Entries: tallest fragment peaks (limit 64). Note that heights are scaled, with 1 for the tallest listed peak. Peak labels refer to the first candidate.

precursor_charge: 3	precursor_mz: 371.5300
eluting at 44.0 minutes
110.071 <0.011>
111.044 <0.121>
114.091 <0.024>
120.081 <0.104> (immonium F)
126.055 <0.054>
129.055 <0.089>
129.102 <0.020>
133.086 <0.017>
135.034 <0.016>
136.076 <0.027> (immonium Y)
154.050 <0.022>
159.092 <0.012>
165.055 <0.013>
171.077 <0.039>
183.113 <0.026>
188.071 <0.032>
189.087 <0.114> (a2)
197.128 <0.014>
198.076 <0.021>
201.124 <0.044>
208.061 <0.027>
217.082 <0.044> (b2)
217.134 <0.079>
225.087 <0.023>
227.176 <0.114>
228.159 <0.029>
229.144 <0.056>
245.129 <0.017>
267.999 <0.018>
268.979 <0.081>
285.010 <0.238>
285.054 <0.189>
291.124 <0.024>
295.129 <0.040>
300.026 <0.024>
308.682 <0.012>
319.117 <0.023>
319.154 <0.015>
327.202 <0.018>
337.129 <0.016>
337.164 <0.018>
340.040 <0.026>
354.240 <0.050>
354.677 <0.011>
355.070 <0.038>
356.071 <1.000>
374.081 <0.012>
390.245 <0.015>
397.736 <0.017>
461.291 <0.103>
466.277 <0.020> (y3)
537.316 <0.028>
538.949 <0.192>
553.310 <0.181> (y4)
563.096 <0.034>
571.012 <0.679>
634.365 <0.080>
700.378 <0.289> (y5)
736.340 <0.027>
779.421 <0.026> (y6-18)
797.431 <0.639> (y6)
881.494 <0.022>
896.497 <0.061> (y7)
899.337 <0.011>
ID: SEVPFSKRY, secure, 99%
PTMs: none; Calculated monoisotopic mass: 1111.5662 Da; Explained intensity: 27%; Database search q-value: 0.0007; Source protein: Large ribosomal subunit protein eL22 (RPL22, P35268); Protein positions: 74-82; Observed mass: 1111.568 Da

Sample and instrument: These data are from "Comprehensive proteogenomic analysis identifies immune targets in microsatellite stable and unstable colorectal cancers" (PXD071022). Sample source (organism): Homo sapiens. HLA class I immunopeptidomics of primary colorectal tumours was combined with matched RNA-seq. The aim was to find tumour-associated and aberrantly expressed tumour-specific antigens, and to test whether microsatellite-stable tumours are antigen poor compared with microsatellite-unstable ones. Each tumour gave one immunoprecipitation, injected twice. Conditions of this sample: material: primary tumor tissue (large intestine); clinical group: colorectal adenocarcinoma; extract: HLA class I peptides (W6/32 immunoprecipitation). The experiment did not involve protease digestion of the sample. Instrument of acquisition: Orbitrap Ascend.